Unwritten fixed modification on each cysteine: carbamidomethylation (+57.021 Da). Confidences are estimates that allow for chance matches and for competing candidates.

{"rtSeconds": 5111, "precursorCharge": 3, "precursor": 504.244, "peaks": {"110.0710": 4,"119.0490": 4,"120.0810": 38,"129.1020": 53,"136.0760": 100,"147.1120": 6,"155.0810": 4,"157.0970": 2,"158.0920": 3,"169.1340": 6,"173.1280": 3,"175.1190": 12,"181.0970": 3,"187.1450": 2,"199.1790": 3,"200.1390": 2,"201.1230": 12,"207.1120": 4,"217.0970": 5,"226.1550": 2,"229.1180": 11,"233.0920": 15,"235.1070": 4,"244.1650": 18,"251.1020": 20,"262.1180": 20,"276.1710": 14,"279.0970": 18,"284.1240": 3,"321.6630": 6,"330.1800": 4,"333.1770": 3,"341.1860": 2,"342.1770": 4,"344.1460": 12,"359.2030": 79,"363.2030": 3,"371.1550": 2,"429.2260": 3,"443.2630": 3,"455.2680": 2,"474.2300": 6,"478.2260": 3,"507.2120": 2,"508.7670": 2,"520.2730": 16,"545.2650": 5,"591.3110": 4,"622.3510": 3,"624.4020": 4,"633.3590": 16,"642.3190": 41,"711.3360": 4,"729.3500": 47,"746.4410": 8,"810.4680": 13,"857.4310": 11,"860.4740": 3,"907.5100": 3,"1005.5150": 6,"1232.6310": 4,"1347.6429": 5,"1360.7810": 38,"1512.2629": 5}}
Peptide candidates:
1) YDLDFKSPADPSR (prob. 99%)
Elemental formula: C67H99N17O23
Bonds covered: 10 of 12
Protein: Gamma-enolase (Eno2, P07323)
Location: 257-269
Species: Rattus norvegicus
Precursor neutral mass: 1509.710 Da
Fragment ions: immonium F at 120.0810, immonium Y at 136.0760, y_1-17 at 158.0920, y_1 at 175.1190, internal DL-28 at 201.1230, internal DL at 229.1180, a_2 at 251.1020, internal FK at 276.1710, b_2 at 279.0970, internal PAD at 284.1240, y_6(2+) at 321.6630, y_3-17 at 342.1770, internal DLD at 344.1460, y_3 at 359.2030, internal FKS at 363.2030, internal SPAD at 371.1550, y_8(2+) at 429.2260, y_4 at 474.2300, internal DFKS at 478.2260, b_4 at 507.2120, y_5 at 545.2650, y_6 at 642.3190, y_7-18 at 711.3360, y_7 at 729.3500, y_11 at 1232.6310, y_12 at 1347.6429

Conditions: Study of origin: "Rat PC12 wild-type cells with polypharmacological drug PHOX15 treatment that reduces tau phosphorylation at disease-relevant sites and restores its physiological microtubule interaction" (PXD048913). Sample from Rattus norvegicus. Proteins were proteolysed with trypsin. Note that the instrument was Q Exactive.